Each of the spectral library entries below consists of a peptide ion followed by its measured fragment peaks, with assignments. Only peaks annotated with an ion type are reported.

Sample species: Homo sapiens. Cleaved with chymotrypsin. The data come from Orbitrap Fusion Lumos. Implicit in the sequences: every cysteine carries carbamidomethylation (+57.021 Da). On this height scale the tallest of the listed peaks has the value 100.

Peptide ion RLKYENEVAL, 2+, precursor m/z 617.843
102.055 18 imm(E)
132.102 30 y1
136.076 32 imm(Y)
171.113 20 int(VA)
203.139 61 y2
244.094 26 int(EN)
270.193 22 b2
343.162 15 int(NEV)
394.209 13 b6-17^2+
398.288 17 b3
402.724 14 b6^2+
458.238 16 b7-18^2+
458.732 44 b7-17^2+
467.244 81 b7^2+
507.773 18 b8-18^2+
508.266 48 b8-17^2+
516.779 100 b8^2+
543.786 16 b9-17^2+
552.297 39 b9^2+
690.396 34 b5
804.437 21 b6
905.483 12 a7
916.455 18 b7-17
933.480 87 b7
1032.549 58 b8
1103.589 15 b9
Certainty: firm